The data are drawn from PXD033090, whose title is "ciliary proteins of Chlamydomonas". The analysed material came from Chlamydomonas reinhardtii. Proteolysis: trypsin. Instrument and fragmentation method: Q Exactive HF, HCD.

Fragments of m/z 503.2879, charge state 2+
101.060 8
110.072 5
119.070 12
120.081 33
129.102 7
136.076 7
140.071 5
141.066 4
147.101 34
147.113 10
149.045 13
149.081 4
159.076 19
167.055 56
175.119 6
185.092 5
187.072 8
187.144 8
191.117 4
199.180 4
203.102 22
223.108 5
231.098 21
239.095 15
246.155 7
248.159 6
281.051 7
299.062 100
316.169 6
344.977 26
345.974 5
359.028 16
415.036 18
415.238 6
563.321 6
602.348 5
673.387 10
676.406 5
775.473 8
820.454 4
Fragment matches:
mz,ion
147.113,y1 +K
248.159,y2 +T
563.321,y5 +MAI
676.406,y6 +I
775.473,y7 +V
231.098,b2 +TE
129.102,y1-H2O
203.102,a2
Sequences that fit:
1. TEVIMAITK (probable)
Modifications: none
Elemental formula: C44H80N10O14S
Mass error: +3.6 ppm
Explained intensity: 15%
Cleavages seen: 5 of 8
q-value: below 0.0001
From protein: Uncharacterized protein (CHLRE_09g392282v5, A0A2K3DE97)
Observed mass: 1004.561 Da
Order taken from the database: T1-E2, M5-I7